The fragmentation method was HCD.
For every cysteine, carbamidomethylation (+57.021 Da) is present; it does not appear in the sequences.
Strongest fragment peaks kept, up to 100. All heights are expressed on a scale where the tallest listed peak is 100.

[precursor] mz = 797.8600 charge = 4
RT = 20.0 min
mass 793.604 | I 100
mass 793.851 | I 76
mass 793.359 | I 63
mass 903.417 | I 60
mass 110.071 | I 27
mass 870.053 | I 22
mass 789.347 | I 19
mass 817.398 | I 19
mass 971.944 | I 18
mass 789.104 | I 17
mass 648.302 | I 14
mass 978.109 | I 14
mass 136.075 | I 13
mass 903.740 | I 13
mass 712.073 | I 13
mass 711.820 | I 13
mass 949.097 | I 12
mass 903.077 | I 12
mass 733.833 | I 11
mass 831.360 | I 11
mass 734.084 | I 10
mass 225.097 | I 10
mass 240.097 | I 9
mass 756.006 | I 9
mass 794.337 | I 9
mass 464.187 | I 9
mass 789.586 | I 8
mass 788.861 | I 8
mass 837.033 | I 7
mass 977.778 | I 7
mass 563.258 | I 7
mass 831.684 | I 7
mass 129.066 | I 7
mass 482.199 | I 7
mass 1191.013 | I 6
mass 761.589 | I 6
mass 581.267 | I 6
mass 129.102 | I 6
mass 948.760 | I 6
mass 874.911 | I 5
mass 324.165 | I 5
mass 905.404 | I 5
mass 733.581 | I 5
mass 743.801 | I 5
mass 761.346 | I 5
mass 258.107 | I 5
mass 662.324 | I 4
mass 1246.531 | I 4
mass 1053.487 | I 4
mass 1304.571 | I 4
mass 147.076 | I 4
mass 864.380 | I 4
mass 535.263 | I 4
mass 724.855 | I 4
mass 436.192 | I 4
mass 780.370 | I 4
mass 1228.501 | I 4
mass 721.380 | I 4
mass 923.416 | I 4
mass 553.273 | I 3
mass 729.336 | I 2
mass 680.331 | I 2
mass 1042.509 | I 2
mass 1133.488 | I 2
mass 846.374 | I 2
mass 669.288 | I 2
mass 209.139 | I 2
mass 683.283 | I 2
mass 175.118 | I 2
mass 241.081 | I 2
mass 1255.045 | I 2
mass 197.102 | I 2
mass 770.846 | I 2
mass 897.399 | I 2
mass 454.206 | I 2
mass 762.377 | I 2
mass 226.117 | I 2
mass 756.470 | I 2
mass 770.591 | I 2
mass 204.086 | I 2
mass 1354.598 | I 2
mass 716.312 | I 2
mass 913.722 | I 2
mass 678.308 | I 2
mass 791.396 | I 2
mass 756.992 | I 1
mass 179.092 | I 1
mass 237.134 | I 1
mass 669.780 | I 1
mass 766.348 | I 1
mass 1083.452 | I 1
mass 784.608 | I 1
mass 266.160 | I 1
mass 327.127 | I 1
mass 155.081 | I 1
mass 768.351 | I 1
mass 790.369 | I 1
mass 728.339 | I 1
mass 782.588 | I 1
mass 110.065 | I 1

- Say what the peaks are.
  175.118  y1
721.380  y7
1042.509  y10
724.855  y13 2+
817.398  y15 2+
874.911  y16 2+
903.417  y17 2+
971.944  y18 2+
648.302  y18 3+
1053.487  y19 2+
1133.488  y20 2+
756.006  y20 3+
1191.013  y21 2+
794.337  y21 3+
1255.045  y22 2+
837.033  y22 3+
1304.571  y23 2+
870.053  y23 3+
903.077  y24 3+
948.760  y25 3+
711.820  y25 4+
977.778  y26 3+
733.581  y26 4+
258.107  b2
482.199  b4
581.267  b5
680.331  b6
923.416  b8
1083.452  b9
1246.531  b10
716.312  b18 3+
780.370  y14-NH3 2+
240.097  b2-H2O
241.081  b2-NH3
327.127  b3-H2O
464.187  b4-H2O
563.258  b5-H2O
662.324  b6-H2O
790.369  b7-H2O
905.404  b8-H2O
1228.501  b10-H2O
683.283  b11-H2O 2+
454.206  a4
553.273  a5
793.359  parent-H2O 4+
793.604  parent-NH3 4+
197.102  internal SH-CO
209.139  internal HV-CO
225.097  internal SH
237.134  internal HV
324.165  internal SHV
535.263  internal QSYR
110.071  Imm-H
136.075  Imm-Y
712.073  y25 4+ M+1
733.833  y26 4+ M+1
734.084  y26 4+ M+2
793.851  parent-NH3 4+ M+1
949.097  y25 3+ M+1
978.109  y26 3+ M+1

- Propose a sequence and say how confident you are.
  1. EQSHVVQDCYHGDGQSYRGTYSTTVTGR - secure